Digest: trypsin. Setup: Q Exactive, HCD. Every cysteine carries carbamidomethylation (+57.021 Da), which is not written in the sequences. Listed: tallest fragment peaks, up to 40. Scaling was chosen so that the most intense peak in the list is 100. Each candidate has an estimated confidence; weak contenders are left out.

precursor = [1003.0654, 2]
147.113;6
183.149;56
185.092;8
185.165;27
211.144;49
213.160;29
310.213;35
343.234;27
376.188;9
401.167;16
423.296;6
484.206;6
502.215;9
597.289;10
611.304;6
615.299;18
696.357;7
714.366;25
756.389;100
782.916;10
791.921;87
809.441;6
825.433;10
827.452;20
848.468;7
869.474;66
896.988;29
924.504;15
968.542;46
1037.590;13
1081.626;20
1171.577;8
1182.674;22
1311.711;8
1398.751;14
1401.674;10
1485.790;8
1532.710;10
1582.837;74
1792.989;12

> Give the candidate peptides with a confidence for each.
IVPLPSSETLVLPNSDPVK - 99%

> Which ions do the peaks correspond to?
147.113	y1
183.149	PL-CO internal
185.092	PS internal
185.165	a2
211.144	PL internal
213.160	b2
310.213	b3
343.234	y3
401.167	PSSE internal
423.296	b4
502.215	PSSET internal
611.304	PLPSSE internal
615.299	PSSETL internal
756.389	y7
782.916	y15-H2O^2
791.921	y15^2
848.468	y16^2
869.474	y8
896.988	y17^2
924.504	b9
968.542	y9
1037.590	b10
1081.626	y10
1182.674	y11
1311.711	y12
1398.751	y13
1485.790	y14
1582.837	y15
Likely interfering peptide: FVEVMTEYNETQTLFR/2 at m/z 1003.98, with b3 376.188, y9 1171.577, y11 1401.674, y12 1532.710